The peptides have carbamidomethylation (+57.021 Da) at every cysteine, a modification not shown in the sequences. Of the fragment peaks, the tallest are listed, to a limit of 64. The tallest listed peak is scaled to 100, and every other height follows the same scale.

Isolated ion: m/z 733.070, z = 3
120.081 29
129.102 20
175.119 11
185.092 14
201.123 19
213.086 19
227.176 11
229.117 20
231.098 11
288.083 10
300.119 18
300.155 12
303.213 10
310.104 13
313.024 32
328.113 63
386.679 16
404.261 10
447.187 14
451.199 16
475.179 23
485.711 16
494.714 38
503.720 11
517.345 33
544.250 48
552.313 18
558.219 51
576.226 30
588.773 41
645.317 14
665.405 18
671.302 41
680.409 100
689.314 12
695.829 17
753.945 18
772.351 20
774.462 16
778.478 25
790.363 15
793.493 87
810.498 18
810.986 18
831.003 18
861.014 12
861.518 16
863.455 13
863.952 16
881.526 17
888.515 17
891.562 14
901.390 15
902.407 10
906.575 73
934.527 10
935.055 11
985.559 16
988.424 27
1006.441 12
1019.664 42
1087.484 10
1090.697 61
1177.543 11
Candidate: (+42.01)-DGDFTLTESVAILLYLTRK (very likely, 90%)
PTMs: acetylation on the N-terminus
Molecular formula: C100H161N23O32
Calculated monoisotopic mass: 2196.1678 Da
Intensity explained: 34%
Bonds covered: 10 of 18
Protein match: Glutathione S-transferase theta-1 (GSTT1, P30711)
Location: 59-77
Neutral mass: 2196.188 Da
Assignments: 303.213 (y2 +RK), 404.261 (y3 +T), 517.345 (y4 +L), 680.409 (y5 +Y), 793.493 (y6 +L), 906.575 (y7 +L), 1019.664 (y8 +I), 1090.697 (y9 +A), 753.945 (y13^2), 861.014 (y15^2 +TL), 129.102 (y1-H2O), 120.081 (imm. F), 861.518 (y15^2+i)

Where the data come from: Species sampled: Homo sapiens. The digest was prepared with trypsin. Fragmented using HCD.